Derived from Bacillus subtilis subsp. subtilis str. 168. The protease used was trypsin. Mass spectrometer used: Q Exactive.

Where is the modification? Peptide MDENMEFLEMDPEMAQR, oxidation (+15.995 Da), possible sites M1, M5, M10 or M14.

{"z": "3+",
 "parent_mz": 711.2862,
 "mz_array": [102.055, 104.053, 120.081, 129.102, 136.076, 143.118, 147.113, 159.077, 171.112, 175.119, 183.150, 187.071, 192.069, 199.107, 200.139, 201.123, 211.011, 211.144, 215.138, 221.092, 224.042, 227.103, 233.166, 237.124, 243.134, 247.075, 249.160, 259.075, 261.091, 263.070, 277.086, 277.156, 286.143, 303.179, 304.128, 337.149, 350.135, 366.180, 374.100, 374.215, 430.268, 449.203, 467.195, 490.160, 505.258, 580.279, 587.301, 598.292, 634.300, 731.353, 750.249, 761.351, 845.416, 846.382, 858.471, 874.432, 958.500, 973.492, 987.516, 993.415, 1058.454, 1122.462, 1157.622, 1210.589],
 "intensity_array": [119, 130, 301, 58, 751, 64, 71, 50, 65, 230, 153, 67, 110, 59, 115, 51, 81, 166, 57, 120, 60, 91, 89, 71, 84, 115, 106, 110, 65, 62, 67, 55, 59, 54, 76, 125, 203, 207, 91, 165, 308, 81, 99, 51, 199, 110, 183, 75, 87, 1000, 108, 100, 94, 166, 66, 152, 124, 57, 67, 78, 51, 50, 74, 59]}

M10 bears the modification, and the peptide is MDENMEFLEM(+15.99)DPEMAQR. Judged by y6^2+ at 366.180, y4 at 505.258 and y6 at 731.353, the fit is to M10 and not to M14. Agreement with b6 at 750.249, y8 at 993.415 and y9 at 1122.462 is found for M10 but not for M5. Ion(s) b2 at 247.075, b6 at 750.249 and y8 at 993.415: match for M10, no match for M1.

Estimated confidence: 0.99
What each peak is: y1 175.119, y2 303.179, y3 374.215, y4 505.258, y5 634.300, y6 731.353, y6^2+ 366.180, y7 846.382, y8 993.415, y9 1122.462, b2 247.075, b4 490.160, b6 750.249, y9-CH4SO 1058.454, imm. E 102.055, imm. M 104.053, imm. F 120.081